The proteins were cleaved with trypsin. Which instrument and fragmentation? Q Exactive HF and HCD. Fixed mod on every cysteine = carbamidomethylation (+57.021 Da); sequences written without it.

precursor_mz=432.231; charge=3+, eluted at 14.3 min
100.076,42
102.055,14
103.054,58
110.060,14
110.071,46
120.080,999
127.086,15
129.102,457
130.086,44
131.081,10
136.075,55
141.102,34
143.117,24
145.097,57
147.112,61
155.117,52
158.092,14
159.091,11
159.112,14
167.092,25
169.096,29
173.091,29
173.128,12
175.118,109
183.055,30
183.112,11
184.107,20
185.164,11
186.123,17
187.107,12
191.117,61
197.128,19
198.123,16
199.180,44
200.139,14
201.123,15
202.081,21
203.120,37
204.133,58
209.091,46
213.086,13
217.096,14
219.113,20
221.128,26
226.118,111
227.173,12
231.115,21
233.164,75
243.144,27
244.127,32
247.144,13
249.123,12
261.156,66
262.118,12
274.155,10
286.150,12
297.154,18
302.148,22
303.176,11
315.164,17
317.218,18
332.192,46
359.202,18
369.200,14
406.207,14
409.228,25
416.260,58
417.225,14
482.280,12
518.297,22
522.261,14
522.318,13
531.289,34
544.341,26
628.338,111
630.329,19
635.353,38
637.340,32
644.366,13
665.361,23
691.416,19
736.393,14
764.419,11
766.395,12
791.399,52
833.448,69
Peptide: FADKPAFSNLGK (0.99)
Calculated monoisotopic mass: 1293.6717 Da; Intensity explained: 49%; Backbone bonds with an ion: 8 of 11; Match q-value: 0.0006; Order taken from the database: F1-A2, D3-K4, S8-N9
Peak annotations: 120.080 (imm. F), 129.102 (y1-18), 130.086 (y1-17), 147.112 (y1), 159.112 (y3(2+)), 186.123 (y2-18), 187.107 (y2-17), 191.117 (a2), 204.133 (y2), 219.113 (b2), 315.164 (int(ADK)), 317.218 (y3), 417.225 (y8(2+)), 518.297 (y5), 630.329 (b6), 665.361 (y6), 736.393 (y7), 833.448 (y8)